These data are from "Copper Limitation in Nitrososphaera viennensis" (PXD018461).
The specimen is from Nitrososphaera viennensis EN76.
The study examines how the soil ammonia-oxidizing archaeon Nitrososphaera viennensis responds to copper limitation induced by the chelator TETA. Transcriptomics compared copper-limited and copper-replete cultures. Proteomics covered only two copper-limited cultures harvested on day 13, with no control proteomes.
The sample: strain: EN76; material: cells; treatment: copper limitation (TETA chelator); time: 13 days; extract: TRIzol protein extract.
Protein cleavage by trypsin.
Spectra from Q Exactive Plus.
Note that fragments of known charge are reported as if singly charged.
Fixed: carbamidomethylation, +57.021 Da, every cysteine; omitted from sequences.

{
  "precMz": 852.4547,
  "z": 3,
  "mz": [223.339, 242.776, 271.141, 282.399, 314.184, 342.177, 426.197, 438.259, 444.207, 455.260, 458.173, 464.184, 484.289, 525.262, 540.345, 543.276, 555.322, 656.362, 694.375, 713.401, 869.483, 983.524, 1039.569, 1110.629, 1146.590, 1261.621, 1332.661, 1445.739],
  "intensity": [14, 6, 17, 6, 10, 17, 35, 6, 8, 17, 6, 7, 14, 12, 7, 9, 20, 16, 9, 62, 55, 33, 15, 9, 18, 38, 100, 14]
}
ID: TGLGDVLIGAAAAIADYNGVASASHIK
Confidence: near certain, 99%
Mods: none | Theoretical neutral mass: 2554.3391 Da | Precursor error: +1.2 ppm | Explained intensity: 85% | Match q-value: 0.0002 | Protein: 4-hydroxybutyryl-CoA dehydratase (NVIE_017160, A0A060HL93) | Residues: 298-324 | Neutral mass: 2554.342 Da | Order not shown by the fragments: T1-D5, I8-A12, G19-V20, A21-S22, S24-K27
Assigned peaks:
| m/z | ion |
|---|---|
| 1332.661 | y13 |
| 713.401 | y7 |
| 869.483 | y9 |
| 1261.621 | y12 |
| 426.197 | b5-H2O |
| 983.524 | y10 |
| 555.322 | y5 |
| 1146.590 | y11 |
| 271.141 | internal NGV |
| 342.177 | internal NGVA |
| 656.362 | b7 |
| 1039.569 | b12 |
| 1445.739 | y14 |
| 484.289 | y4 |
| 525.262 | b6-H2O |
| 543.276 | b6 |
| 1110.629 | b13 |
| 444.207 | b5 |